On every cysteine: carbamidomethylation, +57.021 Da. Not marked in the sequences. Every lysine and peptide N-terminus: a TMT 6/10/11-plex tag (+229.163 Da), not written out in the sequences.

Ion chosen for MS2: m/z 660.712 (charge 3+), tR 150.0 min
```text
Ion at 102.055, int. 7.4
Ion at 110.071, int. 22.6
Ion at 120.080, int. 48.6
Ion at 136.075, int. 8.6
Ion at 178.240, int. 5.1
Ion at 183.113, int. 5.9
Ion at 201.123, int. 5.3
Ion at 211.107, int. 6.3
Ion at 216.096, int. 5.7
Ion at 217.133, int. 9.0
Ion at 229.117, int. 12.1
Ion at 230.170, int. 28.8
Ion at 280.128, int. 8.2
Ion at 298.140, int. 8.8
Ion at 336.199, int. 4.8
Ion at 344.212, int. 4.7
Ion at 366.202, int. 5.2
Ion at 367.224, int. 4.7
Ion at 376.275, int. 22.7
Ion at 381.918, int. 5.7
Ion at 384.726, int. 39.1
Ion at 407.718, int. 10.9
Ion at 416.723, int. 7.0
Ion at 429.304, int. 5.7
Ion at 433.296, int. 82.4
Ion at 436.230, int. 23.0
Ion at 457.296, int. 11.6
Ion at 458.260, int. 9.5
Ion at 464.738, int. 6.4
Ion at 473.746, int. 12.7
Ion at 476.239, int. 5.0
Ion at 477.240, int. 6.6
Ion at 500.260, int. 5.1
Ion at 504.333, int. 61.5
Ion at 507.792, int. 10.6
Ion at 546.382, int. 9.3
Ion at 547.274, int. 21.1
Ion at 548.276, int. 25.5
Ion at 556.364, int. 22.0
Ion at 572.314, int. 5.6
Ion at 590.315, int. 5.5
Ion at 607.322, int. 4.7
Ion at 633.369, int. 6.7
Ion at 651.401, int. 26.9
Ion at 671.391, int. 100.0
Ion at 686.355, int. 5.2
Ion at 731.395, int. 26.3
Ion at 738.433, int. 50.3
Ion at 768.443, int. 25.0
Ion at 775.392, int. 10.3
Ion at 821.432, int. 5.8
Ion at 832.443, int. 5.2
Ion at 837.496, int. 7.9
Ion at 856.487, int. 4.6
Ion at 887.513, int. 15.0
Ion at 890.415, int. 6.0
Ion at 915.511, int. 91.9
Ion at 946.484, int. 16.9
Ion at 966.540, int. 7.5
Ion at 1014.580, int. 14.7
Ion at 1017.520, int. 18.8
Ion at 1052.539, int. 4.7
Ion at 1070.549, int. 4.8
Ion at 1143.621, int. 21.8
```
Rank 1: NLVDPFVEVSFAGK, 0.99
Formula: C87[13C]8H148N18[15N]2O25
Calculated monoisotopic mass: 1979.1134 Da
Backbone bonds with an ion: 13 of 13
Fragment ions: 671.391 = b4, 915.511 = b6, 433.296 = y2, 504.333 = y3, 738.433 = y5, 120.080 = immonium F, 230.170 = intact tag, 651.401 = y4, 768.443 = b5, 376.275 = y1, 556.364 = b3, 1143.621 = b8, 887.513 = a6, 1014.580 = b7, 229.117 = internal-VE, 457.296 = b2, 837.496 = y6, 966.540 = y7, 102.055 = immonium E, 211.107 = internal-VE-H2O, 429.304 = a2, 201.123 = internal-VE-CO, 344.212 = b1

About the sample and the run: Species: Felis catus. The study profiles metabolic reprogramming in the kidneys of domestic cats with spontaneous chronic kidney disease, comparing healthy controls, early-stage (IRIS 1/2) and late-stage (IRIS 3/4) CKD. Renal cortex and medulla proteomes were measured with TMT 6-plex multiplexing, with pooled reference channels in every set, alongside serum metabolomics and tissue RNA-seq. Conditions of this sample: material: kidney cortex. The protease used was trypsin. MS used: Orbitrap Fusion Lumos.